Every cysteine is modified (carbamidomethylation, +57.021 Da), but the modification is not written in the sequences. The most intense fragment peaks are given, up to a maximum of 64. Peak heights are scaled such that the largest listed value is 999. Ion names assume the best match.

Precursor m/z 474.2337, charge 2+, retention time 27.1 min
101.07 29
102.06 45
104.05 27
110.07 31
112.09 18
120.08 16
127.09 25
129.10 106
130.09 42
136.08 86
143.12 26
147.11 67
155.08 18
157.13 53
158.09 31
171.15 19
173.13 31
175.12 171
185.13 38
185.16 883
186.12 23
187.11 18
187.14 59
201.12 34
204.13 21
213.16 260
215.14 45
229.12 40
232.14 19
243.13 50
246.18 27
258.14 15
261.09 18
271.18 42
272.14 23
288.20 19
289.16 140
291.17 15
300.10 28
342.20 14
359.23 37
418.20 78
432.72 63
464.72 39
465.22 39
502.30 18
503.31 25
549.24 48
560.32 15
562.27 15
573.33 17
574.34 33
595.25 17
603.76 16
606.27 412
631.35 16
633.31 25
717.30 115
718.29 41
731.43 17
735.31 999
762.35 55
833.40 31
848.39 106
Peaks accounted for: 175.12 y1+, 232.14 y2+, 289.16 y3+, 418.20 y4+, 549.24 y5+, 606.27 y6+, 735.31 y7+, 848.39 y8+, 213.16 b2+, 342.20 b3+, 158.09 y1-NH3+, 272.14 y3-NH3+, 717.30 y7-H2O+, 185.16 a2+, 465.22 p-H2O++, 215.14 internal-IE-CO, 243.13 internal-IE, 261.09 internal-ME, 102.06 E immonium, 104.05 M immonium, 112.09 R-NH3 immonium
Interpretation: VIEGMEGGR
Probability: 99%
PTMs: none | Formula: C38H66N12O14S | Theoretical neutral mass: 946.4542 Da | Error: -1.4 ppm | Explained intensity: 72% | Backbone bonds with an ion: 8 of 8 | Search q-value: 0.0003 | Neutral mass: 946.453 Da

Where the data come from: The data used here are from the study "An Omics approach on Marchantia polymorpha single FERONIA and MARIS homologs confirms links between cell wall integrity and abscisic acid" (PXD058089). Sample species: Marchantia polymorpha. Conditions of this sample: run type: fraction series; material: thallus with rhizoids; pooled conditions: Tak-1, Tak-2, Mpfer-1, Mpmri-1; extract: strong cation exchange fractionation; fraction: SCX fraction 6. Enzyme used for proteolysis: trypsin. Acquisition: HCD on Q Exactive Plus.